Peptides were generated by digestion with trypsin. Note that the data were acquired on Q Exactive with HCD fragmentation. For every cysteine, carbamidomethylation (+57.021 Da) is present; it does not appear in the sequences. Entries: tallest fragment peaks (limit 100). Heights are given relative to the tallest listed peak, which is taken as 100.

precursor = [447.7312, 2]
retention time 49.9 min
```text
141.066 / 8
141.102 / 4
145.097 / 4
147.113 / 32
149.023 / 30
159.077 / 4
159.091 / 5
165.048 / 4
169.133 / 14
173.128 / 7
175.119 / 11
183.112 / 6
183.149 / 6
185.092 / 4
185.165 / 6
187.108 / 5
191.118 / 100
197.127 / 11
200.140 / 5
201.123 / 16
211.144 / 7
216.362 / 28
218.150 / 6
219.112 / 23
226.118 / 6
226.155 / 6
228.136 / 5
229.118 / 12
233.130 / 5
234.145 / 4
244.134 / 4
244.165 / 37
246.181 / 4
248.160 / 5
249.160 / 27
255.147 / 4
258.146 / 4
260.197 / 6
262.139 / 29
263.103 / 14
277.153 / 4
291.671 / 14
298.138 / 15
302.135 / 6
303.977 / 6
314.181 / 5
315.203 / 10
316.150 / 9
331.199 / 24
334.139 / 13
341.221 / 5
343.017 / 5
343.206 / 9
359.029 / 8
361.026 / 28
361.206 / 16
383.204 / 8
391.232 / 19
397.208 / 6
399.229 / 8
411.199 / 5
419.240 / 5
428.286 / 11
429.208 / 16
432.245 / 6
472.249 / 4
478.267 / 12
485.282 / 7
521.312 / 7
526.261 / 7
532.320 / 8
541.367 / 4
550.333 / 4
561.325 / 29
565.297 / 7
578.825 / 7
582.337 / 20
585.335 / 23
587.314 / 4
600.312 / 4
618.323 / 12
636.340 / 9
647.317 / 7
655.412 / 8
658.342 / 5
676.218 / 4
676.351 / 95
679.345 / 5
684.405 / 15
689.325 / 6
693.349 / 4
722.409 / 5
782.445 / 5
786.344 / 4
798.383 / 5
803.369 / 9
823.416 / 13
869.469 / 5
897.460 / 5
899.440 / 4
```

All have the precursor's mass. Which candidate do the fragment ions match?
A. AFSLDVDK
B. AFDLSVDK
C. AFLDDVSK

The answer is B.

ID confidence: 99%
Annotation: {"147.113": "y1", "191.118": "a2", "219.112": "b2", "262.139": "y2", "298.138": "internal DLS-H2O", "302.135": "internal SVD", "316.150": "internal DLS", "334.139": "b3", "361.206": "y3", "429.208": "b4-H2O", "561.325": "y5", "658.342": "y6-H2O", "676.351": "y6", "823.416": "y7"}
Likely also present: KGQDPYNILAPK, 3+, precursor 448.58. Ions: y2 244.165, b3 314.181, y3 315.203, y4 428.286, b5 526.261, y5 541.367, y6 655.412, b6 689.325, b7 803.369